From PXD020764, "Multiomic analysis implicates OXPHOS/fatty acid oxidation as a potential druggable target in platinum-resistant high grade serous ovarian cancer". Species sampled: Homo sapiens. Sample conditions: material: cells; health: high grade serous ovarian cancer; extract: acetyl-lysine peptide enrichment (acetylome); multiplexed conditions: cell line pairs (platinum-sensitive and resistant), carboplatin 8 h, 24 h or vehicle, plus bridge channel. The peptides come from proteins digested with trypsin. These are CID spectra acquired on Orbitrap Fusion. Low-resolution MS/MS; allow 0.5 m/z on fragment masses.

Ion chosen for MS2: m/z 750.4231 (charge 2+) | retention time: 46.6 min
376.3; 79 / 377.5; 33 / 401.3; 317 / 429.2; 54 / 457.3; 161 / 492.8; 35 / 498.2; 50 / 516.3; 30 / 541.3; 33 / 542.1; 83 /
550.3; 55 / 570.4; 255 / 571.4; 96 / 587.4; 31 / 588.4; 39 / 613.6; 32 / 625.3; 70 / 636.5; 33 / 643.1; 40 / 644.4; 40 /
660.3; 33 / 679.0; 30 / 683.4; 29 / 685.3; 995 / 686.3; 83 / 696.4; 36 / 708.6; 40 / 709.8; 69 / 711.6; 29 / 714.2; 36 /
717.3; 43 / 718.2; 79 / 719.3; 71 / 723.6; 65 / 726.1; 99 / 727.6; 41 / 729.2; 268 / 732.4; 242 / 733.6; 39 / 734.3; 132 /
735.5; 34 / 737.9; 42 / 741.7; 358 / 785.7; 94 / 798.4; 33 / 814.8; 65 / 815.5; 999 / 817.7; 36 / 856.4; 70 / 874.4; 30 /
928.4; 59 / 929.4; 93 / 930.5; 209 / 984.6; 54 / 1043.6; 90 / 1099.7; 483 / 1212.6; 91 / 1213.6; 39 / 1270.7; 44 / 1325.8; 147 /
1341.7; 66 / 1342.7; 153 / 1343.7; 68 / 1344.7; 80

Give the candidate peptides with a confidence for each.
[TMT6plex]-GK[Acetyl]LDGNQDLIR
Match confidence: near certain, 99%

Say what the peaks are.
m/z 401.3: y3
m/z 516.3: y4
m/z 644.4: y5
m/z 815.5: y7
m/z 930.5: y8
m/z 1043.6: y9
m/z 457.3: b2
m/z 570.4: b3
m/z 685.3: b4
m/z 856.4: b6
m/z 984.6: b7
m/z 1099.7: b8
m/z 1212.6: b9
m/z 1325.8: b10
m/z 498.2: y4-H2O
m/z 798.4: y7-NH3
m/z 741.7: p-H2O(2+)
m/z 571.4: b3 M+1
m/z 686.3: b4 M+1